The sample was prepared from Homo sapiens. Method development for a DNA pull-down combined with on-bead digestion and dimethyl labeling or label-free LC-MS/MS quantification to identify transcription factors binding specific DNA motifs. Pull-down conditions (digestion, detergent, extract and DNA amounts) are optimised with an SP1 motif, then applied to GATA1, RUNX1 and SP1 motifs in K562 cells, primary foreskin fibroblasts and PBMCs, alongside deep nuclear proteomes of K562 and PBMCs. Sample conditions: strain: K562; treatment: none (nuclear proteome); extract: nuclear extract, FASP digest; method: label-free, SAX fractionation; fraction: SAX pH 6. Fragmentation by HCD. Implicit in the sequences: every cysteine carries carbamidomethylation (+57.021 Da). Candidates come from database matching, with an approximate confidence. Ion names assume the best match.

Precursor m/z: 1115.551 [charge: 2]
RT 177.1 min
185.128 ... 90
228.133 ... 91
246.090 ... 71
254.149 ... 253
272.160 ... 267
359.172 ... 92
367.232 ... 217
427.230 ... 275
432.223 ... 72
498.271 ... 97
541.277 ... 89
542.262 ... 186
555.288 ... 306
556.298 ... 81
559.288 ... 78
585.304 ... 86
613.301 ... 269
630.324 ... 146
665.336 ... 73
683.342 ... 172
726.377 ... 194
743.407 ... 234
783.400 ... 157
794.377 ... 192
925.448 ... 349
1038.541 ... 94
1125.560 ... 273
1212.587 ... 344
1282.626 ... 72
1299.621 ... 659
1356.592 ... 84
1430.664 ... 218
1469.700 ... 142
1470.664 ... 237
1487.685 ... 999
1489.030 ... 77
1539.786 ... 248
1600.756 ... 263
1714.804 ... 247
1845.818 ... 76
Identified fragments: 427.230 y4, 498.271 y5 +A, 555.288 y6 +G, 683.342 y7 +Q, 925.448 y9 +NQ, 1038.541 y10 +L, 1125.560 y11 +S, 1212.587 y12 +S, 1299.621 y13 +S, 1430.664 y14 +M, 1487.685 y15 +G, 1600.756 y16 +L, 1714.804 y17 +N, 185.128 b2 +LA, 272.160 b3 +S, 630.324 b6 +LMN, 743.407 b7 +L, 665.336 y7-18, 794.377 y8-17, 1470.664 y15-17, 254.149 b3-18, 367.232 b4-18, 613.301 b6-17, 726.377 b7-17, 783.400 b8-17, 228.133 int(NL), 246.090 int(MN), 359.172 int(LMN)
Possible peptides:
1) LASLMNLGMSSSLNQQGAHSAL, probability 99%
Mods: none
Monoisotopic mass: 2229.0882 Da
Matched intensity: 84%
Source protein: Matrin-3 (MATR3, P43243)
Location: 52-73
Precursor neutral mass: 2229.087 Da
Residues whose order the peaks leave open: L1-A2, L4-M5, N14-Q15, H19-L22